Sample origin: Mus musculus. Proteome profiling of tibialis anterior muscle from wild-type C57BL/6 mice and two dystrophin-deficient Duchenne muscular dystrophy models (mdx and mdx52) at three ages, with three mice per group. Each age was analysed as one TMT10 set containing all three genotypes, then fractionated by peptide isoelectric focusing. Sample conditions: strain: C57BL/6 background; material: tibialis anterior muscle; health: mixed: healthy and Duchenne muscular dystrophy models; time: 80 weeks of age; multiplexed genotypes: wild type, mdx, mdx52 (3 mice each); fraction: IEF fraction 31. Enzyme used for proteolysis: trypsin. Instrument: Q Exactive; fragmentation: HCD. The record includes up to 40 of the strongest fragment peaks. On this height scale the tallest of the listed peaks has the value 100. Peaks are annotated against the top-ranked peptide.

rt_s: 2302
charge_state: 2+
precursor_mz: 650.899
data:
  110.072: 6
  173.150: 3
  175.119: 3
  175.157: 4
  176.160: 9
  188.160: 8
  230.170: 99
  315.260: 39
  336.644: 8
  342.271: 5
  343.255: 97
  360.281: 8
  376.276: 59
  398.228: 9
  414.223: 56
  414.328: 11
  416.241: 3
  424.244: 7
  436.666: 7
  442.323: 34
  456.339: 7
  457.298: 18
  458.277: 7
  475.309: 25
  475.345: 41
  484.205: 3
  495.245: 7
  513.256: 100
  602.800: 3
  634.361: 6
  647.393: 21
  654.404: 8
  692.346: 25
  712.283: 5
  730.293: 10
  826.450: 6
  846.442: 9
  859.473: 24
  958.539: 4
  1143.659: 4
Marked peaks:
- cleaved tag, 230.170
- a_1+, 315.260
- b_1+, 343.255
- y_1+, 376.276
- a_2+, 414.328
- b_2+, 442.323
- y_2+, 475.345
- int. PDGDV, 484.205
- y_4+, 647.393
- b_4+, 654.404
- b_6+, 826.450
- y_6+, 859.473
- y_7+, 958.539
Candidate: [TMT6plex]-LVPDGDVK[TMT6plex]
How sure: 99%
Monoisotopic mass: 1299.7804 Da
Matched intensity: 55%
Bonds covered: 5 of 7
Protein match: SH3 and PX domain-containing protein 2B (Sh3pxd2b, A2AAY5)
Observed mass: 1299.783 Da